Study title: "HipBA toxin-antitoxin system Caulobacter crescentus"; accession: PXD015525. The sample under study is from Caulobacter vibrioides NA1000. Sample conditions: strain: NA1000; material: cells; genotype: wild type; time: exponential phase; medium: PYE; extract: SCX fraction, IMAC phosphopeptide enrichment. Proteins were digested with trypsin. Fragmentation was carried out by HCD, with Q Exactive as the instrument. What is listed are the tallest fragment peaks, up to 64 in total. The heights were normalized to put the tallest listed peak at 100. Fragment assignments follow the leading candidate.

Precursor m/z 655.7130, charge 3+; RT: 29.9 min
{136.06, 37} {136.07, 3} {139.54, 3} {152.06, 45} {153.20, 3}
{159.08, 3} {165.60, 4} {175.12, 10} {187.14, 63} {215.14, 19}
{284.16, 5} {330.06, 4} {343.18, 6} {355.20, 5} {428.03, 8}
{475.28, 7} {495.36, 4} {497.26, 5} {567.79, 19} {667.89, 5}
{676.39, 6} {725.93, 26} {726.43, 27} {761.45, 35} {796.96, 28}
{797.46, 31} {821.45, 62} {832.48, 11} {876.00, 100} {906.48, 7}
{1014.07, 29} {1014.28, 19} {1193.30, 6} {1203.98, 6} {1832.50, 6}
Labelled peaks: {"y1 +R": 175.12, "y12 2+": 676.39, "y13 2+ +V": 725.93, "y14 2+ +A": 761.45, "y15 2+ +A": 796.96, "y16 2+ +A": 832.48, "y17 2+ +S": 876.00, "b2 +TL": 215.14, "b3-H2O": 284.16, "b4-H2O": 355.20, "a2": 187.14, "int(SA)": 159.08, "y13 2+ isotope": 726.43, "y15 2+ isotope": 797.46}
Potential peptides:
  TLSAAAVQNLIGILPGRDR (90%)
Modified residues: none
Elemental formula: C85H149N27O26
Precursor mass error: +0.2 ppm
Bonds covered: 7 of 18
Organism: Caulobacter vibrioides
Neutral mass: 1964.117 Da
Order taken from the database: T1-L2, Q8-D18